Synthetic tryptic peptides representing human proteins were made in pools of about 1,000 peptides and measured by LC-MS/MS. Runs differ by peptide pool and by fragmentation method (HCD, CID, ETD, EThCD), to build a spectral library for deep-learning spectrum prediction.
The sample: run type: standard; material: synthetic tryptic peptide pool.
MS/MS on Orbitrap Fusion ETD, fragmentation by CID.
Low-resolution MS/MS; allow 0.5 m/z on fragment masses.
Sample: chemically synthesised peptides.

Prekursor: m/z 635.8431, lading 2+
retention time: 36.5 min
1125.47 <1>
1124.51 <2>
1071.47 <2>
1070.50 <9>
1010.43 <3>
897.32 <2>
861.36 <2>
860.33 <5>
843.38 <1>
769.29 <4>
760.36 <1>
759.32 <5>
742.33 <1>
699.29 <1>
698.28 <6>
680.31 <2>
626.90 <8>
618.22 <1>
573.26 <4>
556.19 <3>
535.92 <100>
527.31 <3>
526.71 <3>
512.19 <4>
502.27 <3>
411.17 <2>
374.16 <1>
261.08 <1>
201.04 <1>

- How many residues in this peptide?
  11 amino acid residues.

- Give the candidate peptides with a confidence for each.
  - AEPLTWAQLNK: 0.99

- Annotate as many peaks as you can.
  535.92 → y9++
1070.50 → y9
626.90 → p-H2O++
698.28 → b6
860.33 → y7
759.32 → y6
769.29 → b7
512.19 → b5
573.26 → y5
502.27 → y4
556.19 → y5-NH3
1010.43 → b9
526.71 → y9-H2O++
1071.47 → y9 iso1
897.32 → b8
680.31 → b6-H2O
1124.51 → b10
411.17 → b4
861.36 → y7 iso1
1125.47 → b10 iso1
201.04 → b2
374.16 → y3
261.08 → y2
760.36 → y6 iso1
699.29 → b6 iso1

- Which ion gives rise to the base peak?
  The peak at m/z 535.92 is assigned to y9++, which represents the last 9 residues (PLTWAQLNK), charge 2+.

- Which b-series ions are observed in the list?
  b2, b4, b5, b6, b7, b8, b9 and b10.

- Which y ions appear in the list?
  y2, y3, y4, y5, y6, y7 and y9.